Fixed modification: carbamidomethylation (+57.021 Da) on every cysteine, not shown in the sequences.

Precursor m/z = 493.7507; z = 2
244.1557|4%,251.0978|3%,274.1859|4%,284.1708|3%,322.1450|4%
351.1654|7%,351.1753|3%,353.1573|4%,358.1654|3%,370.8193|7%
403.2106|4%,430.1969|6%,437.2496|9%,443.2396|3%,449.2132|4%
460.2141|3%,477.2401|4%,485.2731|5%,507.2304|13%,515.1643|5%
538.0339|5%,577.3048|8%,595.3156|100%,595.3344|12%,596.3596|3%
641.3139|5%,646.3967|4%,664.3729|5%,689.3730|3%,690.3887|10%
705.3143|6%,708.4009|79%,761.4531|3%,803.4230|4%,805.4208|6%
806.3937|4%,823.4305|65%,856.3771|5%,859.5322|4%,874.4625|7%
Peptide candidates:
#1 YDLTGYVR 99%
Matched intensity: 68%; Protein's organism: Caulobacter vibrioides; Measured neutral mass: 985.487 Da; Order not shown by the fragments: T4-G5, V7-R8
Assigned peaks:
y2: 274.1859
y3: 437.2496
y5: 595.3156
y6: 708.4009
y7: 823.4305
y4-NH3: 477.2401
y5-H2O: 577.3048
y6-H2O: 690.3887
y7-H2O: 805.4208
y7-NH3: 806.3937
y7-H2O^2: 403.2106
a2: 251.0978

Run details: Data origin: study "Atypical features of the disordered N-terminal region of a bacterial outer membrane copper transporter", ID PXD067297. Species of origin: Caulobacter vibrioides NA1000. Experimental condition: strain: NA1000; medium: PYE. Proteolytic enzyme: trypsin. Analysis was carried out on timsTOF Pro.